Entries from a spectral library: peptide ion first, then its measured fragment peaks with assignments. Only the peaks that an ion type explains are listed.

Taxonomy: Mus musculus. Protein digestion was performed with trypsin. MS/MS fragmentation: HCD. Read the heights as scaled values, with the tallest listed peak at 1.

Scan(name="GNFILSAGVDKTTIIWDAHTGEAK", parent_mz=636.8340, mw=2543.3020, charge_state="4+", mz=np.array([110.071,120.081,129.102,130.086,131.082,147.113,155.045,159.076,159.092,172.072,199.180,201.124,216.099,218.150,227.176,233.164,244.130,261.160,302.114,319.140,321.664,357.183,404.218,415.198,499.224,505.264,507.734,564.283,642.322,667.341,705.029,705.368,713.360,785.912,843.431,956.993,957.493,996.452,1000.509,1014.463,1057.057,1127.551,1240.632,1442.722]), intensity=np.array([0.121,0.948,0.341,0.082,0.088,0.169,0.325,0.076,0.361,1.000,0.230,0.112,0.075,0.278,0.103,0.346,0.102,0.157,0.104,0.551,0.082,0.116,0.102,0.104,0.071,0.211,0.161,0.085,0.232,0.141,0.134,0.199,0.308,0.072,0.088,0.084,0.120,0.078,0.223,0.644,0.092,0.260,0.074,0.104]), ann=["imm. H","imm. F","y1-H2O","y1-NH3","SA-CO internal","y1","b2-NH3","SA internal","imm. W","b2","IL-CO internal","y2-NH3","SAG internal","y2","IL internal","FI-CO internal","y5-H2O^2","FI internal","b3-NH3","b3","y6^2","y7^2","y4","b4-NH3","y9-NH3^2","y5","y9^2","y10^2","y6","y19^3","y20^3","y20^3 iso1","y7","y14^2","y15^2","y18^2","y18^2 iso1","y9-H2O","y19^2","y9","y20^2","y10","y11","y13"])
P(correct): 99%